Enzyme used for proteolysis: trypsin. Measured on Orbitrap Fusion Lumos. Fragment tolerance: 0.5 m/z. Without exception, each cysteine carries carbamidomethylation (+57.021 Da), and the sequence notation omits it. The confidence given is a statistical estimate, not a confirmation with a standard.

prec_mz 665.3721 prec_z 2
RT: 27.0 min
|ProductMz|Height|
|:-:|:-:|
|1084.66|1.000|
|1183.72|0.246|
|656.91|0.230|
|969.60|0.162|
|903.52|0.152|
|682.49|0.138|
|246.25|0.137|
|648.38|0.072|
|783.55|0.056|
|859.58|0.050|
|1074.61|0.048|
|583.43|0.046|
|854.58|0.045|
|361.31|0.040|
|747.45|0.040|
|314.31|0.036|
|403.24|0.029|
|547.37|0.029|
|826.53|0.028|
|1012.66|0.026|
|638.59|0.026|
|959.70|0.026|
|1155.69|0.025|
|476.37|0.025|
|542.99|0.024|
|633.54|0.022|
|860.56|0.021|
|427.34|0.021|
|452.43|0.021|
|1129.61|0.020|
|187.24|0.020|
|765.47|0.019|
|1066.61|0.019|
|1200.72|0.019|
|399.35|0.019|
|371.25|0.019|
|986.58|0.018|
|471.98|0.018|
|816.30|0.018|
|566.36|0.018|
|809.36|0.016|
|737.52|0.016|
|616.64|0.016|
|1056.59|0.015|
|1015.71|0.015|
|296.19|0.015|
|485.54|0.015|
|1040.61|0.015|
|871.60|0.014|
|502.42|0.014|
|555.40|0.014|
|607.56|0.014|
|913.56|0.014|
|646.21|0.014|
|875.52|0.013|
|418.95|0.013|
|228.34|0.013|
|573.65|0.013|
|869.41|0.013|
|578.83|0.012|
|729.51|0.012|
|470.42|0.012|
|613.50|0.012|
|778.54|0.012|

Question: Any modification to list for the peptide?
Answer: No modifications to list.

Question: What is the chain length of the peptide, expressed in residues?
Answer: 12 residues long.

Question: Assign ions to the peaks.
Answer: 246.25 y2; 361.31 y3; 476.37 y4; 547.37 y5; 648.38 y6; 747.45 y7; 959.70 y9; 1074.61 y10; 583.43 b5; 682.49 b6; 783.55 b7; 854.58 b8; 969.60 b9; 1084.66 b10; 542.99 b10 2+; 1183.72 b11; 452.43 b4-H2O; 826.53 a8; 1155.69 a11

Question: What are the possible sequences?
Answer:
1. VRDVLVTADDVK	very strong, 99%